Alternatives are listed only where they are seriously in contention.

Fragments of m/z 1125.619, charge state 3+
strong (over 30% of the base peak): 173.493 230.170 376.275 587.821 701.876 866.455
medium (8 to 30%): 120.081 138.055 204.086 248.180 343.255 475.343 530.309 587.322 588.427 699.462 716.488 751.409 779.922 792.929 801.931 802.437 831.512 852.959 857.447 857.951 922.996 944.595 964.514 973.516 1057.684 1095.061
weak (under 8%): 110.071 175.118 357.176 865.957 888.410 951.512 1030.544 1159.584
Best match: (+229.16)-LEDK(+229.16)DDLDVTELTNEELLDQLVK(+229.16)
Probability correct: 0.99
Other contenders: none
Calculated mass: 3373.8324 Da | Bond coverage: 18 of 22 | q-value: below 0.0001 | Residues the ladder does not order: E2-D3, K4-D5, L7-D8
Marked peaks: 230.17 intact tag; 343.26 b1; 357.18 internal LDQ; 376.28 y1; 475.34 y2; 530.31 b5++; 587.32 b3; 587.82 b6++; 588.43 y3; 699.46 y4-NH3; 701.88 b8++; 716.49 y4; 751.41 b9++; 792.93 b10-H2O++; 801.93 b10++; 802.44 b10++ isotope; 831.51 y5; 857.45 b11-H2O++; 857.95 b11-H2O++ isotope; 866.46 b11++; 923.00 b12++; 964.51 b13-H2O++; 973.52 b13++; 1030.54 b14++; 1057.68 y7; 1095.06 b15++; 1159.58 b16++

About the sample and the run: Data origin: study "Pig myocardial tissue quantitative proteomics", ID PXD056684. The sample was prepared from Sus scrofa domesticus. Protein digestion was performed with trypsin. Mass spectrometer: Orbitrap Fusion. Fragmentation method: HCD.